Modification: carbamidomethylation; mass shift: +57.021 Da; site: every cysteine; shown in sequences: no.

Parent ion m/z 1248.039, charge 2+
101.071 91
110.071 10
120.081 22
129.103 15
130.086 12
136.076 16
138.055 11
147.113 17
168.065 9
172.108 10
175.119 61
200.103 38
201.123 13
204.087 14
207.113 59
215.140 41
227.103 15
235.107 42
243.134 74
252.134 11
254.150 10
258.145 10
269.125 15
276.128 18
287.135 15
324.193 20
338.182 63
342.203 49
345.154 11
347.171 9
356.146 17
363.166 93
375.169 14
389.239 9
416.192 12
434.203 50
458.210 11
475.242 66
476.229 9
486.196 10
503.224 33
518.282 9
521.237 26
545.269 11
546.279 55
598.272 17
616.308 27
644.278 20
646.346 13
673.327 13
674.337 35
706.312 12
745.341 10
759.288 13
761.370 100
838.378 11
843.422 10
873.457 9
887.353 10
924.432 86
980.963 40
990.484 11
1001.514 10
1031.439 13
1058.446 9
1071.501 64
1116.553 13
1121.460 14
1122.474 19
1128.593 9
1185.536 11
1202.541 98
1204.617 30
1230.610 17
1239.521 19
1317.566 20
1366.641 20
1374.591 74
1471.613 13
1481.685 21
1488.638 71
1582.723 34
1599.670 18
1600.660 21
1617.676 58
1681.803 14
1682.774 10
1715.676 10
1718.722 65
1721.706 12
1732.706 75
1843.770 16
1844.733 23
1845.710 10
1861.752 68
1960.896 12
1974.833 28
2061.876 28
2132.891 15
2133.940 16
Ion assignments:
m/z 175.119: y1
m/z 338.182: y2
m/z 475.242: y3
m/z 546.279: y4
m/z 674.337: y5
m/z 761.370: y6
m/z 924.432: y7
m/z 1071.501: y8
m/z 1202.541: y9
m/z 1317.566: y10
m/z 1374.591: y11
m/z 1488.638: y12
m/z 1617.676: y13
m/z 1732.706: y14
m/z 1861.752: y15
m/z 1974.833: y16
m/z 2061.876: y17
m/z 1031.439: y17(2+)
m/z 2132.891: y18
m/z 235.107: b2
m/z 363.166: b3
m/z 434.203: b4
m/z 521.237: b5
m/z 458.210: y3-17
m/z 1471.613: y12-17
m/z 1599.670: y13-18
m/z 1600.660: y13-17
m/z 1715.676: y14-17
m/z 1844.733: y15-17
m/z 1058.446: y18-17(2+)
m/z 1122.474: y19-17(2+)
m/z 345.154: b3-18
m/z 416.192: b4-18
m/z 503.224: b5-18
m/z 616.308: b6-18
m/z 207.113: a2
m/z 1239.521: precursor-17(2+)
m/z 172.108: int. QA-28
m/z 200.103: int. QA
m/z 201.123: int. SL
m/z 215.140: int. LE-28
m/z 243.134: int. LE
m/z 269.125: int. QAS-18
m/z 287.135: int. QAS
m/z 347.171: int. FQA
m/z 101.071: imm(Q)
m/z 110.071: imm(H)
m/z 120.081: imm(F)
m/z 136.076: imm(Y)
Proposed sequence: SFQASLEDENGDMFYSQAHYR, probability 90%
Chemical formula: C108H151N29O38S
Monoisotopic mass: 2494.0496 Da
From protein: Bile acid-CoA:amino acid N-acyltransferase (BAAT, Q14032)
Location: 31-51
Organism: Homo sapiens
Measured neutral mass: 2494.063 Da

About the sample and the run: Source organism: Homo sapiens. Recorded for this sample: material: liver tissue; method: LC-MS/MS, Q Exactive HF. Peptides were fragmented with HCD.